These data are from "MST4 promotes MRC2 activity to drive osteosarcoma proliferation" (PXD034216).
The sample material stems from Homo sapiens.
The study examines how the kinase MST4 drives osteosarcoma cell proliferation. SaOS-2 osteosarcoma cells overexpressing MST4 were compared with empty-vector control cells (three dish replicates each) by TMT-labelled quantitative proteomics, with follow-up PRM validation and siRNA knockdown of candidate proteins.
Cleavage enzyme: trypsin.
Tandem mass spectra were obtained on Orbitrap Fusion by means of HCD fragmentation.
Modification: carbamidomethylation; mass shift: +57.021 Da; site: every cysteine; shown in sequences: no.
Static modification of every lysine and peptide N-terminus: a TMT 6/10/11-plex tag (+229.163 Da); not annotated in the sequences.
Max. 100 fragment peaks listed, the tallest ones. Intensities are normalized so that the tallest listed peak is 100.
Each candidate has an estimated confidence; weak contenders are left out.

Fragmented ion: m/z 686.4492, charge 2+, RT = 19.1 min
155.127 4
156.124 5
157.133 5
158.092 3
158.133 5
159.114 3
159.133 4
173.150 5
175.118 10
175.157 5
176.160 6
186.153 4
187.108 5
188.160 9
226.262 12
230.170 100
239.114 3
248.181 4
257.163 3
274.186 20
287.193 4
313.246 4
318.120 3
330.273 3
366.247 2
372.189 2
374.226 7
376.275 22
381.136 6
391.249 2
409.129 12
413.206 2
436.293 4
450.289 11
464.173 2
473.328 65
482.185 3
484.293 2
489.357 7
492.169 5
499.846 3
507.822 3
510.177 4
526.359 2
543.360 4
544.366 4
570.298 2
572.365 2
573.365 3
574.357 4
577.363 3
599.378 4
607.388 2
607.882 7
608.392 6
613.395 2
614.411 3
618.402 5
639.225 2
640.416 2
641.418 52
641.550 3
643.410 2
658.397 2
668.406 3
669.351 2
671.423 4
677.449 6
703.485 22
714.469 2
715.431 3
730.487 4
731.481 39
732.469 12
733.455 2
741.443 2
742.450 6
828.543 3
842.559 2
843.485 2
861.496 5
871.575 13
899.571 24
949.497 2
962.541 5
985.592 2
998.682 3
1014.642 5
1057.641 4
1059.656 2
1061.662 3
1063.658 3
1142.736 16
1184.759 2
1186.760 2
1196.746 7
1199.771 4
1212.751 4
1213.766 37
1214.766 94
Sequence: GSKPAPK
Estimated confidence: 0.99
PTMs: only the fixed ones | Monoisotopic mass: 1370.8854 Da | Precursor error: -1.1 ppm | Matched intensity: 45% | Bond coverage: 6 of 6 | Precursor neutral mass: 1370.884 Da
Peaks accounted for: [(230.170, "tag ion"), (473.328, "y2"), (641.418, "y4"), (731.481, "b3"), (899.571, "b5"), (376.275, "y1"), (703.485, "a3"), (871.575, "a5"), (450.289, "b5^2+"), (374.226, "b2"), (677.449, "prec-H2O^2+"), (544.366, "y3"), (287.193, "b1"), (543.360, "y6^2+"), (998.682, "y5"), (828.543, "b4"), (499.846, "y5^2+"), (714.469, "b3-NH3"), (526.359, "y3-H2O")]